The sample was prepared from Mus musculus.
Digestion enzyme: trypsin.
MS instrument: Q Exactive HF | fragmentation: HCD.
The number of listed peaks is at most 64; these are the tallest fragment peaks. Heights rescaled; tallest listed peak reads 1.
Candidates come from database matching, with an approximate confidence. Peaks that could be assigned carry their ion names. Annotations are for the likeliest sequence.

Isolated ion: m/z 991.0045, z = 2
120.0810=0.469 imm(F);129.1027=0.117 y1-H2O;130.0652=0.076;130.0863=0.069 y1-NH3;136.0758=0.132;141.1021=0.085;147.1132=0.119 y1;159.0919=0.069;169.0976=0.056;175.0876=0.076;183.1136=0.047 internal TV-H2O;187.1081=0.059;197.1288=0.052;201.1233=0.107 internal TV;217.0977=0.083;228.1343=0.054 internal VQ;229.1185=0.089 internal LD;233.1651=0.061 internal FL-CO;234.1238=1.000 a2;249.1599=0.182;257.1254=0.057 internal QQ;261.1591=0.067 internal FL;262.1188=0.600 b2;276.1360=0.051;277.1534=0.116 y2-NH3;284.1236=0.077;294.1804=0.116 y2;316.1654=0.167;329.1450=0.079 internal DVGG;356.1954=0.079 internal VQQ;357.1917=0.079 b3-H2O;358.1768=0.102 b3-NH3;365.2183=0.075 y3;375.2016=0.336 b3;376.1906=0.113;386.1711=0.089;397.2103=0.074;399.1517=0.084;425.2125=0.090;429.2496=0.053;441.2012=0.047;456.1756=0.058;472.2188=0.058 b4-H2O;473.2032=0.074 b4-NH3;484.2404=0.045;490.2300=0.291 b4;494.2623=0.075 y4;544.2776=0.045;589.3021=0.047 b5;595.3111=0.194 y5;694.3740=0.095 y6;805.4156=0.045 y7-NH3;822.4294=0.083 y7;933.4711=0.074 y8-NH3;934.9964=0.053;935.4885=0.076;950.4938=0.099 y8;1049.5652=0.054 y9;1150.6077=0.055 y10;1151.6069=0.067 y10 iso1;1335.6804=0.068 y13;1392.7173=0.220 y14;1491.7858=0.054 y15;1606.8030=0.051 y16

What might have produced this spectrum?
NFLDVGGGATVQQVTEAFK
Assignment confidence: near certain, 99%
Not ruled out: none found

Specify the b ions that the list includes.
b2, b3, b4 and b5.